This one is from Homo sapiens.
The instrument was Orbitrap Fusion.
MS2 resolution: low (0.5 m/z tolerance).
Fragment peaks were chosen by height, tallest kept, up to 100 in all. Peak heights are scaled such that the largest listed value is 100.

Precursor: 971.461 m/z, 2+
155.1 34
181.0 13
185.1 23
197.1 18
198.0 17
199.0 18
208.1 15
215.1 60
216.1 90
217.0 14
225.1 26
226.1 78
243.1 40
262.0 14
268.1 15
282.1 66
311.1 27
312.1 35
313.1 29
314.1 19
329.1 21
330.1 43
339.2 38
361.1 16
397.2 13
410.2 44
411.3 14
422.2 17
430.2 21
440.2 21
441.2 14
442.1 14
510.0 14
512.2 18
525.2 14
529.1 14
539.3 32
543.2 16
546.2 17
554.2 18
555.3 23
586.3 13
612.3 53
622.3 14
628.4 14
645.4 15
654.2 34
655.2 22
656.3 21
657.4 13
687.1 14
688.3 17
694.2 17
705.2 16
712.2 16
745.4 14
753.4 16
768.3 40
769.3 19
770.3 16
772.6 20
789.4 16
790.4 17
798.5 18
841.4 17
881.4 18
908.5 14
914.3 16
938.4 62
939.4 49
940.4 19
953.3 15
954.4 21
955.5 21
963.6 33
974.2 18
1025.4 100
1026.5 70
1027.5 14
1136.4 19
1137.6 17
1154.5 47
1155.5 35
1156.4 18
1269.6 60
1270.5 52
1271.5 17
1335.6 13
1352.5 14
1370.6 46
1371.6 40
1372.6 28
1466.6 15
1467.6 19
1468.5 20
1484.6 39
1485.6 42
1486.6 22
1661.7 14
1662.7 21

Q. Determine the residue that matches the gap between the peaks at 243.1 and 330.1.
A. A residue mass of 87.0, that of serine (S), matches the observed gap of 87.0.

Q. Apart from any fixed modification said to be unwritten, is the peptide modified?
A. Yes. Present: a heavy SILAC label on K18.

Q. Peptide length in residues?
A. Number of residues: 18.

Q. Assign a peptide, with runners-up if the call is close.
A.
  ELSQNTDESGLNDEAIAK[Label:13C(6)15N(2)] [secure]

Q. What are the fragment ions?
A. y1 = 155.1, y2-H2O = 208.1, a2 = 215.1, b2-H2O = 225.1, y2 = 226.1, b2 = 243.1, b3-H2O = 312.1, b3 = 330.1, y3 = 339.2, y4 = 410.2, y4 iso1 = 411.3, a4 = 430.2, b4-H2O = 440.2, y5 = 539.3, b5-H2O = 554.2, y6 = 654.2, y7 = 768.3, y7 iso1 = 769.3, y8 = 881.4, y9 = 938.4, y10 = 1025.4, y10 iso1 = 1026.5, y11 = 1154.5, y11 iso1 = 1155.5, y12 = 1269.6, y12 iso1 = 1270.5, y13 = 1370.6, y13 iso1 = 1371.6, y14-H2O = 1466.6, y14-NH3 = 1467.6, y14-NH3 iso1 = 1468.5, y14 = 1484.6, y14 iso1 = 1485.6